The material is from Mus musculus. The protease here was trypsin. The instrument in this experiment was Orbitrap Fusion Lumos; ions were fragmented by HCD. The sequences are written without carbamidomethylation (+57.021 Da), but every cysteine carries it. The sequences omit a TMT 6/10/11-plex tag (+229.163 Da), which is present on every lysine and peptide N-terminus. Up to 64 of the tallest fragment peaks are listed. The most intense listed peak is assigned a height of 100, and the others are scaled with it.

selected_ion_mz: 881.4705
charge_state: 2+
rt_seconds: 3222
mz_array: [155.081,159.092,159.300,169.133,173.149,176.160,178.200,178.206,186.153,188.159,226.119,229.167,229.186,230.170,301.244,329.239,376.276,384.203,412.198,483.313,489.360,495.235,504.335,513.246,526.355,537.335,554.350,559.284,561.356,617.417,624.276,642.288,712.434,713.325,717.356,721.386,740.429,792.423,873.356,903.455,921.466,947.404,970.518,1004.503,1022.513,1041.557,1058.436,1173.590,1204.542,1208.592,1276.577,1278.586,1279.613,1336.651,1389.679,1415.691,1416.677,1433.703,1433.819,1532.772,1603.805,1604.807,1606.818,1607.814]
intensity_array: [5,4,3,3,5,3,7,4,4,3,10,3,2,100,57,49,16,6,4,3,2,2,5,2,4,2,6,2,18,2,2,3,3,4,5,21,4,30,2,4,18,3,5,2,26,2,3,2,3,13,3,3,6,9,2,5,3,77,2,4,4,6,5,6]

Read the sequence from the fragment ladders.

The precursor is at m/z 881.4705, its charge is 2+, and its neutral mass is 1760.926 Da.

From the C-terminus, the y series, with water plus one proton (19.018) as its origin:
y1 376.276: +357.258 = K(+229.16)
y2 504.335: +128.059 = Q
y3 561.356: +57.021 = G
y4 721.386: +160.030 = C(+57.02)
y5 792.423: +71.037 = A
y6 921.466: +129.043 = E
y7 1022.513: +101.047 = T
y8 1208.592: +186.079 = W
y(n) 1336.651: +128.059 = possibly Q, or A + G (order not shown)
y(n) 1433.703: +97.052 = P
From the end of the y ladder to the whole peptide (MH+): 328.23 = V with the terminal +229.16

b series, reading in from the N-terminus, initial value a proton (1.007):
b1 329.239: +328.232 = V with the terminal +229.16
b3 483.313: +154.074 = possibly G + P (order not shown)
b4 554.350: +71.037 = A
b5 740.429: +186.079 = W
b7 970.518: +230.089 = possibly E + T, or M + V (order not shown)
b8 1041.557: +71.039 = A

Joining the ladders at b 483.313 and y 1336.651: 57.02 = G

The peptide in the match is VPGAWTEACGQK, at 1760.929 Da by calculation.

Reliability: high
Fragment matches: cleaved tag at 230.170 | y_11 at 1433.703 | a_1 at 301.244 | b_1 at 329.239 | y_5 at 792.423 | y_7 at 1022.513 | y_4 at 721.386 | y_6 at 921.466 | y_3 at 561.356 | y_1 at 376.276 | y_8 at 1208.592 | internal PGA at 226.119 | y_10 at 1336.651 | b_4 at 554.350 | y_2 at 504.335 | b_7 at 970.518 | y_11^2+ at 717.356 | y_11-H2O at 1415.691 | internal PG at 155.081 | internal PGAW at 412.198 | a_4 at 526.355 | immonium W at 159.092 | y_6-H2O at 903.455 | b_5 at 740.429 | y_11-NH3 at 1416.677 | a_5 at 712.434 | internal PGAWTE at 642.288 | b_3 at 483.313 | b_8 at 1041.557 | y_7-H2O at 1004.503 | internal PGAWT at 513.246